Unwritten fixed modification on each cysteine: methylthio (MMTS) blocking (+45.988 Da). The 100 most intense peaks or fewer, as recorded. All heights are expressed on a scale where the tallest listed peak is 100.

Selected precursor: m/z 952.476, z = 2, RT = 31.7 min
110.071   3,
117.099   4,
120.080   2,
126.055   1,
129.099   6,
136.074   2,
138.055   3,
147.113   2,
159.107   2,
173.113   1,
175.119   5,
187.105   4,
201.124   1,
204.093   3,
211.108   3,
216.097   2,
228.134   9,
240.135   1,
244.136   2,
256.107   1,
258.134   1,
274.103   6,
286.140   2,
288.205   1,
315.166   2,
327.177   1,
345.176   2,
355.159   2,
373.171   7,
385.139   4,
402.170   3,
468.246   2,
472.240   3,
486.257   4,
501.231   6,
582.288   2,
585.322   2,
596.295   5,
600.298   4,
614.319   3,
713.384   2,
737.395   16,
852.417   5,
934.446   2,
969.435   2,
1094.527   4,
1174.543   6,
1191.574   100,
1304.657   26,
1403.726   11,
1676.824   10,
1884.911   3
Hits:
#1 VQSGEVLPNQDGTYQLR (prob. 99%)
PTMs: none
Chemical formula: C81H130N24O29
Monoisotopic mass: 1902.9436 Da
Share of listed intensity explained: 78%
Bonds covered: 10 of 16
Measured neutral mass: 1902.937 Da
Interpreted peaks: immonium Y = 136.07 | y1 = 175.12 | b2-NH3 = 211.11 | int. QS = 216.10 | b2 = 228.13 | int. SGE = 274.10 | int. GEV = 286.14 | y2 = 288.21 | b3 = 315.17 | b4-NH3 = 355.16 | int. SGEV = 373.17 | b5 = 501.23 | b6-H2O = 582.29 | y10 2+ = 596.30 | b6 = 600.30 | b7 = 713.38 | y6 = 737.40 | y7 = 852.42 | y9 = 1094.53 | y10-NH3 = 1174.54 | y10 = 1191.57 | y11 = 1304.66 | y12 = 1403.73 | y15 = 1676.82

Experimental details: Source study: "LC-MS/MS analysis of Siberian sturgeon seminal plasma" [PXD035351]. Species: Acipenser baerii. Seminal plasma by double centrifugation, 3 kDa concentration; TCEP reduction, MMTS alkylation, trypsin digestion, HLB desalting; Evosep One with C18 column, Orbitrap Exploris 480 DDA HCD, four MS1 ranges (350-600, 600-800, 800-1400, 350-1400 m/z). Recorded for this sample: material: seminal plasma; treatment: LH-RH injection. Digestion of the proteins employed trypsin. MS instrument: Orbitrap Exploris 480.